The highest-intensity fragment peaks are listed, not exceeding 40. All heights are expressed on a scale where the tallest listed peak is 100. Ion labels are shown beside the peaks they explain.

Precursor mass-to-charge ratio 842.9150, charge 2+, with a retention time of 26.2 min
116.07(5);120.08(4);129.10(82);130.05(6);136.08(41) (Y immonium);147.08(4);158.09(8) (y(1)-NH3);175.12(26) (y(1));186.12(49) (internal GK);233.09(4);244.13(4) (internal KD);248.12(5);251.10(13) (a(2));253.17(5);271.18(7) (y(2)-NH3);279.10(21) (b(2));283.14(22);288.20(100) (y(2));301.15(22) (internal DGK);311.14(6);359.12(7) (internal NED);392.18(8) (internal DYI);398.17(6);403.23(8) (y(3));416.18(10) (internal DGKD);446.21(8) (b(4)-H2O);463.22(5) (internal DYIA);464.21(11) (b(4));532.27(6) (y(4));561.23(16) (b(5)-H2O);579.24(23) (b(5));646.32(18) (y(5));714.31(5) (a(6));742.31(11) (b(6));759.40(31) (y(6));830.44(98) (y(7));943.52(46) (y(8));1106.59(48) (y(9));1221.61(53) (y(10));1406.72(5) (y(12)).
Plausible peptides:
  YDGKDYIALNEDLR: 70%
  YDGKDYLALNEDLR: 30%
Precursor neutral mass: 1683.815 Da

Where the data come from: The sample was sourced from Homo sapiens. Conditions of this sample: strain: EBV-transformed B-lymphoblastoid cell line; material: cells; medium: RPMI with 10% fetal calf serum; extract: HLA-DQ bound peptides, anti-DQ affinity purification and acid elution; method: nano-LC C18, Q Exactive data-dependent acquisition, positive mode. Method used for fragmentation: HCD.